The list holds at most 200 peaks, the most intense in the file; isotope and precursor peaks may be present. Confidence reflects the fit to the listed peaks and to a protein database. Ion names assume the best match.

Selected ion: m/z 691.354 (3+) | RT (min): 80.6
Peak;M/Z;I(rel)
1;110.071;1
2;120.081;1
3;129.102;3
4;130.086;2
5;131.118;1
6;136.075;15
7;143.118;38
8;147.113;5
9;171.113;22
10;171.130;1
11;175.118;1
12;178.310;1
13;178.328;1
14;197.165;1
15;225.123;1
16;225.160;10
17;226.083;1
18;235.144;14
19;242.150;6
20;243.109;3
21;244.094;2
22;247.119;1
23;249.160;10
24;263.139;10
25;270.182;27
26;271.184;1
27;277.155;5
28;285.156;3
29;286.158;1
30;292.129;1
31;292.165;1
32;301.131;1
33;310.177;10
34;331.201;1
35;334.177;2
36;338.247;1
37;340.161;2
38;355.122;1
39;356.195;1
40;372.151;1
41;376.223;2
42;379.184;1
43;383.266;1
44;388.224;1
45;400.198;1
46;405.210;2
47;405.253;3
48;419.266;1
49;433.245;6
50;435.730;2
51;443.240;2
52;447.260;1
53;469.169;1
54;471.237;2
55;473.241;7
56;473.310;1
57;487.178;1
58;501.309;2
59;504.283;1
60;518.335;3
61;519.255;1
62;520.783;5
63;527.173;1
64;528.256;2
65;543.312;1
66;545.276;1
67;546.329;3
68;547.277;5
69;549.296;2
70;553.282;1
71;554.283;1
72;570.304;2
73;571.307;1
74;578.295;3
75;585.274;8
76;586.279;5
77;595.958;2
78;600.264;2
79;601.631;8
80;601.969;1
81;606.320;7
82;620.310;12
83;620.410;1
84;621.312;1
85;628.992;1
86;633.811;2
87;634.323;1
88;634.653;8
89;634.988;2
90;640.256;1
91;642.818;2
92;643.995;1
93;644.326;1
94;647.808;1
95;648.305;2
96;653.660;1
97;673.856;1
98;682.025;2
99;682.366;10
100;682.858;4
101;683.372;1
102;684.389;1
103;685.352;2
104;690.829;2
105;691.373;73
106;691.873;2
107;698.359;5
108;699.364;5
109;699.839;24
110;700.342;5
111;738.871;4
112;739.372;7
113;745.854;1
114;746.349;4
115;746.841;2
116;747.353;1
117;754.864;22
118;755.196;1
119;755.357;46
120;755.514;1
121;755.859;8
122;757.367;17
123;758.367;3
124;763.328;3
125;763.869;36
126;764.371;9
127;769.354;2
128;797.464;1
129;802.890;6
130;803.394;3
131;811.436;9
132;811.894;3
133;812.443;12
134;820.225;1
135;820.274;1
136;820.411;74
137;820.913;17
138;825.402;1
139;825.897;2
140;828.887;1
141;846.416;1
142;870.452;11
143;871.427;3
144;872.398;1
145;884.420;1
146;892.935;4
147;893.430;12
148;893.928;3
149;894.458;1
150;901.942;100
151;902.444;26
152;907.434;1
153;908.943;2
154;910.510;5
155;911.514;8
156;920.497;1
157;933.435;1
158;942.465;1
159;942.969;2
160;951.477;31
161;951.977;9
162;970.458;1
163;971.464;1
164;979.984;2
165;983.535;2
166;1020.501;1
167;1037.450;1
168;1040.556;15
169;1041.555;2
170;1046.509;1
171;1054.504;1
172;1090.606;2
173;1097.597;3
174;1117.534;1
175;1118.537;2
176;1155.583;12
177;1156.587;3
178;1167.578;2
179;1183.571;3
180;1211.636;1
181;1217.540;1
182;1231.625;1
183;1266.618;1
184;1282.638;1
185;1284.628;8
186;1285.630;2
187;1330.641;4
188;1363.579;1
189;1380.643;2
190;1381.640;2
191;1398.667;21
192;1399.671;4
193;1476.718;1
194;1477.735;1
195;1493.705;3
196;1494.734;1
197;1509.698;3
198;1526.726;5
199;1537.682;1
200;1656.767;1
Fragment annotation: y1 +K (147.113), y2 +Y (310.177), y3 +Y (473.241), y4 +F (620.310), y5 +H (757.367), y5(2+) (379.184), y6 +L (870.452), y6(2+) (435.730), y7 +L (983.535), y8 +G (1040.556), y8(2+) (520.783), y9 +D (1155.583), y9(2+) (578.295), y10 +E (1284.628), y10(2+) (642.818), y11 +N (1398.667), y11(2+) (699.839), y12 +Q (1526.726), y12(2+) (763.869), y13(2+) +L (820.411), y14(2+) +Y (901.942), y14(3+) (601.631), y15(2+) +V (951.477), y15(3+) (634.653), b2 +GL (171.113), b3 +V (270.182), b4 +Y (433.245), b5 +L (546.329), y1-H2O (129.102), y1-NH3 (130.086), y2-H2O (292.165), y10-H2O (1266.618), y10-H2O(2+) (633.811), y11-NH3 (1381.640), y12-NH3 (1509.698), y12-H2O(2+) (754.864), y12-NH3(2+) (755.357), y13-NH3(2+) (811.894), y14-H2O(2+) (892.935), y14-NH3(2+) (893.430), y15-H2O(2+) (942.465), y15-NH3(2+) (942.969), a2 (143.118), a4 (405.253), a5 (518.335), precursor-H2O(3+) (685.352), internal NE-H2O (226.083), internal VY-CO (235.144), internal LQ (242.150), internal QN (243.109), internal NE (244.094), internal YL-CO (249.160), internal VY (263.139), internal YL (277.155), internal LQN (356.195), internal QNE (372.151), internal LVY (376.223), internal QNED (487.178), internal VYLQ (504.283), internal YLQN (519.255), imm. H (110.071), imm. F (120.081), imm. Y (136.075), b3 M+1 (271.184), y14(3+) M+1 (601.969), y4 M+1 (621.312), y15(3+) M+1 (634.988), y11(2+) M+1 (700.342), y12-NH3(2+) M+1 (755.859), y5 M+1 (758.367), y12(2+) M+1 (764.371), y13(2+) M+1 (820.913), y14-NH3(2+) M+1 (893.928), y14(2+) M+1 (902.444), y15(2+) M+1 (951.977), y8 M+1 (1041.555), y9 M+1 (1156.587), y10 M+1 (1285.630), y11 M+1 (1399.671)
Candidate sequences: {"GLVYLQNEDGLLHFYYK": "99%"}
PTMs: none
Formula: C99H142N22O27
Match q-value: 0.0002
Residues the ladder does not order: G1-L2

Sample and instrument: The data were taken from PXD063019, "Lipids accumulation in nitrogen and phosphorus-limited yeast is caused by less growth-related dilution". Species in the dataset: Yarrowia lipolytica and Rhodotorula toruloides. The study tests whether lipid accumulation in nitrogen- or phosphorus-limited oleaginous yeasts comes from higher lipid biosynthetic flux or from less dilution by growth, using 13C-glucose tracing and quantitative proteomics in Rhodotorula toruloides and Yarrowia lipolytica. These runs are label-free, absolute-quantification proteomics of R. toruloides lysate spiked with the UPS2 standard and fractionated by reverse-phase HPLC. Sample conditions: strain: IFO0880; material: cells; method: label-free data-dependent acquisition, Orbitrap Fusion Lumos. For digestion, trypsin was used. Fragmentation = HCD.